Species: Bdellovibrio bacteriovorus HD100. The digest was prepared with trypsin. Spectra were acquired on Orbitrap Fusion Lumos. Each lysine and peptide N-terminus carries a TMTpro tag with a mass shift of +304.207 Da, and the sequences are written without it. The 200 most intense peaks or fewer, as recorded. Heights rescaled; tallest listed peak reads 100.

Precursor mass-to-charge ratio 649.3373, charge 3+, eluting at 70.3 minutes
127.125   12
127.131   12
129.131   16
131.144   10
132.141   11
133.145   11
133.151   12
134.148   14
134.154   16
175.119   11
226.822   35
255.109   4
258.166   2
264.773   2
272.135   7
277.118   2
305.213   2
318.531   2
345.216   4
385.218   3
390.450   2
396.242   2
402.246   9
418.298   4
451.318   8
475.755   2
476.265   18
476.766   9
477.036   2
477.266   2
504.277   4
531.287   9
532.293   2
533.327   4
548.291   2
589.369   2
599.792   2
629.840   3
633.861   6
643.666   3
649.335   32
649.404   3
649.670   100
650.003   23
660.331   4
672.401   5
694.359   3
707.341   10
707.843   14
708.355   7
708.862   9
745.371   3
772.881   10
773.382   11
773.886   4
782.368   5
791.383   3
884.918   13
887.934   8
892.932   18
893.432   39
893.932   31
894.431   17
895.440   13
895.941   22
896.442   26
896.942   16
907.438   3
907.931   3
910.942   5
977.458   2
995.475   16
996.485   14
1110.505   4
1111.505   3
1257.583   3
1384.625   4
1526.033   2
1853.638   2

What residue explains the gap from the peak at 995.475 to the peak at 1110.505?
That is a gap of 115.030, so it matches aspartate (D) (residue mass 115.027).

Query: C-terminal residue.
Arginine, written R.

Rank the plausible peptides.
LDRFDTSFEELNR (prob. 0.99)

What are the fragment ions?
127.13 = reporter, 127.13 = reporter, 129.13 = reporter, 131.14 = reporter, 132.14 = reporter, 133.15 = reporter, 133.15 = reporter, 134.15 = reporter, 134.15 = reporter, 175.12 = y1, 272.14 = y2-NH3, 305.21 = whole tag, 345.22 = b3 2+, 385.22 = y3-NH3, 402.25 = y3, 418.30 = b1, 476.27 = b5 2+, 476.77 = b5 2+ M+1, 477.27 = b5 2+ M+2, 531.29 = y4, 532.29 = y4 M+1, 533.33 = b2, 643.67 = p-NH3 3+, 649.34 = p 3+, 660.33 = y5, 672.40 = b3-NH3, 707.34 = y11 2+, 707.84 = y11 2+ M+1, 708.36 = b9 2+, 708.86 = b9 2+ M+1, 772.88 = b10 2+, 773.38 = b10 2+ M+1, 773.89 = b10 2+ M+2, 977.46 = y8-H2O, 995.48 = y8, 996.49 = y8 M+1, 1110.51 = y9, 1111.51 = y9 M+1, 1257.58 = y10